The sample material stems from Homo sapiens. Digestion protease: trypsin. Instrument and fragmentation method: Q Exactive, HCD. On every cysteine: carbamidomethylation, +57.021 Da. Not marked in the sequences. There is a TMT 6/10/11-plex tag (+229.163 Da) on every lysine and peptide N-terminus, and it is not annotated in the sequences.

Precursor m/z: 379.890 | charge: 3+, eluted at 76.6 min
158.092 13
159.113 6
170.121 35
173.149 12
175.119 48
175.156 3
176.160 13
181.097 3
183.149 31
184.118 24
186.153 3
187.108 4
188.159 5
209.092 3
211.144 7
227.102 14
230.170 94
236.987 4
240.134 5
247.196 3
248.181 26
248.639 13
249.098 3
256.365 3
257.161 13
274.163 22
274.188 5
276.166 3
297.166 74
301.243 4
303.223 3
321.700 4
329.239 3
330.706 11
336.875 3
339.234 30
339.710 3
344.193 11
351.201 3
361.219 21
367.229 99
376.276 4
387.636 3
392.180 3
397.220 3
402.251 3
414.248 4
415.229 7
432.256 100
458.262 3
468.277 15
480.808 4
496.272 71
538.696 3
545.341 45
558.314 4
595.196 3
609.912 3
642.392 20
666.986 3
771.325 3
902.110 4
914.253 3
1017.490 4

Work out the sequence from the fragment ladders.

The precursor is at m/z 379.890, its charge is 3+, and its neutral mass is 1136.648 Da.

y series, C-terminal end first, starting from the mass of water plus a proton (19.018):
y1 175.119: +156.101 = R
y2 274.188: +99.069 = V
y3 361.219: +87.031 = S
y4 432.256: +71.037 = A
y5 545.341: +113.085 = L/I
y6 642.392: +97.051 = P
From the last y ion to the whole peptide (MH+): 495.26 = perhaps E + H, after taking off the terminal +229.16 (order unknown)

b series from the N-terminal end, starting value H+ (1.007):
b1 367.229: +366.222 = H with the terminal +229.16
b2 496.272: +129.043 = E

The assignment is HEPIASVR, and calculation gives its mass as 1136.650 Da. Telling L from I takes more than these masses.

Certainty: confident
Peak assignments: 158.092 is y1-NH3; 159.113 is internal SV-CO; 175.119 is y1; 183.149 is internal PI-CO; 184.118 is b1²⁺; 187.108 is internal SV; 209.092 is internal EP-H2O; 211.144 is internal PI; 227.102 is internal EP; 230.170 is intact tag; 248.639 is b2²⁺; 257.161 is y2-NH3; 274.188 is y2; 297.166 is b3²⁺; 321.700 is y6²⁺; 339.234 is a1; 344.193 is y3-NH3; 361.219 is y3; 367.229 is b1; 414.248 is y4-H2O; 415.229 is y4-NH3; 432.256 is y4; 468.277 is a2; 496.272 is b2; 545.341 is y5; 642.392 is y6